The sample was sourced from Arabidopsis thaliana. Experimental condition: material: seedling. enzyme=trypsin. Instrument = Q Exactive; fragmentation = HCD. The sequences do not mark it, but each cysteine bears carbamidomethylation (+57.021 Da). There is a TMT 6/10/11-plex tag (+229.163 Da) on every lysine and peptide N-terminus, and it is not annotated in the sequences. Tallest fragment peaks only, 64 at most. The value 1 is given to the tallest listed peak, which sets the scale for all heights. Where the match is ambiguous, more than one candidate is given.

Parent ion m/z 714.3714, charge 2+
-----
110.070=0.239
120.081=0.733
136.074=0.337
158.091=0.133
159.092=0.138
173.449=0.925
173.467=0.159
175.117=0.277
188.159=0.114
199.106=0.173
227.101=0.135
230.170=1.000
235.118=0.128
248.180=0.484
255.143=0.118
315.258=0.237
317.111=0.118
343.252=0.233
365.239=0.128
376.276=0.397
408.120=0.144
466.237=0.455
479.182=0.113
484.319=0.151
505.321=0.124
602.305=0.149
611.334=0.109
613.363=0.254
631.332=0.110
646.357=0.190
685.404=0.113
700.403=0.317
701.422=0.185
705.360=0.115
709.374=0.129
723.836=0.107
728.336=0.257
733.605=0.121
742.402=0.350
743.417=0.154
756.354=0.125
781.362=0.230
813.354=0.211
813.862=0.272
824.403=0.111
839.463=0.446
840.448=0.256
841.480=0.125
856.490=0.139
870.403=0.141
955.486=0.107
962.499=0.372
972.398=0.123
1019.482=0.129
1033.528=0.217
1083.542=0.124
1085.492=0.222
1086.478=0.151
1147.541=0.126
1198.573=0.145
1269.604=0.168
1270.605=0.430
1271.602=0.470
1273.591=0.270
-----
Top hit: ILEDFDAYGR (near certain, 99%)
Modifications: only the fixed ones | Molecular formula: C62[13C]4H99N14[15N]O20 | Intensity explained: 34% | Cleavages seen: 6 of 9 | Neutral mass: 1426.728 Da | Residues whose order the peaks leave open: E3-D4, F5-D6, Y8-G9
Ions assigned: y(1) +R = 175.12 | y(4) +AYG = 466.24 | y(6) +FD = 728.34 | y(8) +ED = 972.40 | y(9) +L = 1085.49 | b(1) +I = 343.25 | b(4) +LED = 700.40 | b(6) +FD = 962.50 | b(7) +A = 1033.53 | y(1)-NH3 = 158.09 | a(1) = 315.26 | precursor-H2O++ = 705.36 | imm(F) = 120.08 | imm(Y) = 136.07 | cleaved tag = 230.17